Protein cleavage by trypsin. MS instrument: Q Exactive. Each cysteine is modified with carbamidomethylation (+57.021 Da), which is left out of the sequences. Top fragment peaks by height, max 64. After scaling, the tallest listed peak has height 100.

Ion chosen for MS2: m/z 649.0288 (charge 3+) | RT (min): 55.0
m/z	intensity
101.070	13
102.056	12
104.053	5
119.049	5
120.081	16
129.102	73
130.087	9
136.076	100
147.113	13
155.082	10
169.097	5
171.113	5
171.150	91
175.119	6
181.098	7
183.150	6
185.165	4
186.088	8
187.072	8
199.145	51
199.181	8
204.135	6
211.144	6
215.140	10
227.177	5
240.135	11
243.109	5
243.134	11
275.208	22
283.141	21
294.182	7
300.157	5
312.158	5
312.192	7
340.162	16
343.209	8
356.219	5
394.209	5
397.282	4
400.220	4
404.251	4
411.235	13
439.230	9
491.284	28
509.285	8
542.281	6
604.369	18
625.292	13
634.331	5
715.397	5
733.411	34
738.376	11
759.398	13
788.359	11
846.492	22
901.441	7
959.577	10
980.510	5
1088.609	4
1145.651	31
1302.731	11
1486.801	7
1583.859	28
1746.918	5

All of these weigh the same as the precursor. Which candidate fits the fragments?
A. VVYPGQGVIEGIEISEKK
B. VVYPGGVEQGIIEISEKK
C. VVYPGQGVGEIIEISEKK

The answer is VVYPGQGVGEIIEISEKK, option C.

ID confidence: 99%
Labelled peaks: Imm-Y (136.076), a2 (171.150), y1-H2O (129.102), b2 (199.145), y6 (733.411), y10 (1145.651), y15 (1583.859), y4 (491.284), y2 (275.208), y7 (846.492), int PGQ (283.141), y5 (604.369), int PGQG (340.162), Imm-Q (101.070), y1 (147.113), Imm-E (102.056), int EI (243.134), y8 (959.577), int PG (155.082), int EI-CO (215.140), int PGQGV (439.230), y1-NH3 (130.087), int GQ (186.088), int GE (187.072), int II-CO (199.181), y14 (1486.801), int II (227.177), int GEI (300.157), y16 (1746.918), y13^2+ (715.397), int EII (356.219), int GQG (243.109), y3 (404.251), y9 (1088.609)